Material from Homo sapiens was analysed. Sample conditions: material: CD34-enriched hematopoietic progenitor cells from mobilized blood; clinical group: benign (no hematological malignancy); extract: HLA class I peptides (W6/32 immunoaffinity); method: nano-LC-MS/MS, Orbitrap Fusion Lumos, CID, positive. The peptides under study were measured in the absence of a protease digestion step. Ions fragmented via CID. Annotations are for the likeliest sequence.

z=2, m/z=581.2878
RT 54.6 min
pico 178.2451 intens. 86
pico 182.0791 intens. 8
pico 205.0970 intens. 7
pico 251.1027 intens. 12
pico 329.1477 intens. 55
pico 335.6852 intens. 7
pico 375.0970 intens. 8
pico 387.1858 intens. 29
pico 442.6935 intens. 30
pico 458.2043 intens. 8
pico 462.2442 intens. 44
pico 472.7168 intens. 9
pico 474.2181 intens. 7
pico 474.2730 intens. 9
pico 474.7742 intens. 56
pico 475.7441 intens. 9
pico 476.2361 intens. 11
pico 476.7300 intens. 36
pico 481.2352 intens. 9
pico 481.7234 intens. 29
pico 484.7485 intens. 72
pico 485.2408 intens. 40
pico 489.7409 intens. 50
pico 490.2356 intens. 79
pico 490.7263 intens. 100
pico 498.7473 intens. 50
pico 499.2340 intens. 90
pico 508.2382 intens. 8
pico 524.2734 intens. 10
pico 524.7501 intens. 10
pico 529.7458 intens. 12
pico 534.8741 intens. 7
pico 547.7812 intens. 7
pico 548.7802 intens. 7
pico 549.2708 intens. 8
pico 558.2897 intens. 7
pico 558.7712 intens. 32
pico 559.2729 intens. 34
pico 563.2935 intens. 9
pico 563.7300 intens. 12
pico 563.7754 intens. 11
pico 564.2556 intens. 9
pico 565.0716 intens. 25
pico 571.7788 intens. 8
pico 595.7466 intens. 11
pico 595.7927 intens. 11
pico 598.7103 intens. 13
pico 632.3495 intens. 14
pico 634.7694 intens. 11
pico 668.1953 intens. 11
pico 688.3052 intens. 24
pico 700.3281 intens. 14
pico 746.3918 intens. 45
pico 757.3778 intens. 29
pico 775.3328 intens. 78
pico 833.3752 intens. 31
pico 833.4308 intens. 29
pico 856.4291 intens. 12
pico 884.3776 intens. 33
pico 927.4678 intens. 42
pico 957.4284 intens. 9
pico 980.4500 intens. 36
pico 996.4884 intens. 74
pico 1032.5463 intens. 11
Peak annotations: y2+ (329.1477), b4+ (462.2442), b9-H2O++ (489.7409), b9-NH3++ (490.2356), b9++ (498.7473), b6+ (632.3495), y6+ (700.3281), b7+ (746.3918), b8+ (833.4308), y7+ (856.4291), y8+ (927.4678), b9+ (996.4884)
Peptide matches: {"AYARIGNSYF": 0.99}
PTMs: none | Formula: C54H76N14O15 | Calculated monoisotopic mass: 1160.5615 Da | Matched intensity: 30% | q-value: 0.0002 | Protein: Stress-induced-phosphoprotein 1 (STIP1, P31948) | Residues: 302-311 | Taxon: Homo sapiens